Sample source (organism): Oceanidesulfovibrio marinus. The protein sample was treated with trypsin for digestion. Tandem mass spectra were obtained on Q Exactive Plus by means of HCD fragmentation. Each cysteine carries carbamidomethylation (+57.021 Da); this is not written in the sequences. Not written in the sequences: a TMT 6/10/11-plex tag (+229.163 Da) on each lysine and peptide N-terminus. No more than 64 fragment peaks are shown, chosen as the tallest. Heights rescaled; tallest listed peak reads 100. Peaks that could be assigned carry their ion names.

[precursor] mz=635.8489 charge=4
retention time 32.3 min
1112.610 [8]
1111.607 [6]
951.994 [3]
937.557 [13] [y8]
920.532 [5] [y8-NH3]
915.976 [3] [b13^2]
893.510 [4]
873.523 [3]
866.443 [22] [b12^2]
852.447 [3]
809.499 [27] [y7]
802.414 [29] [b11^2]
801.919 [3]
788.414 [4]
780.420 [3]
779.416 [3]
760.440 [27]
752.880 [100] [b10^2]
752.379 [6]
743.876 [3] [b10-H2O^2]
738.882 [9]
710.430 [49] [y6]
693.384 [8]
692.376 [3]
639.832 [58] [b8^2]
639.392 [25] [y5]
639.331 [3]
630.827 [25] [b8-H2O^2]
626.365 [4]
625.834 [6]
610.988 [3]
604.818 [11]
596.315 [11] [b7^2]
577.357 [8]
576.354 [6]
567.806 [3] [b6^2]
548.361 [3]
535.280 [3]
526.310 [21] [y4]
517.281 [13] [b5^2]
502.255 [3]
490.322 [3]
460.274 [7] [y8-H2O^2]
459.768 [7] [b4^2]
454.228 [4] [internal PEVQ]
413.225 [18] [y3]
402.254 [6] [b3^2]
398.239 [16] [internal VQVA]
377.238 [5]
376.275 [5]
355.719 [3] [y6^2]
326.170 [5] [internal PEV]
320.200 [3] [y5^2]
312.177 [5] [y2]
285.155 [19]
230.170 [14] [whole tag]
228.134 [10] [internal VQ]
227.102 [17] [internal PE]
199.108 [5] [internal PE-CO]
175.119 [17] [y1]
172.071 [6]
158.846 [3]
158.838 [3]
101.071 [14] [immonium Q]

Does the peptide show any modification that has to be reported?
No modifications to list.

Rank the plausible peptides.
TKDDDTGSPEVQVALLTHR, near certain, 99%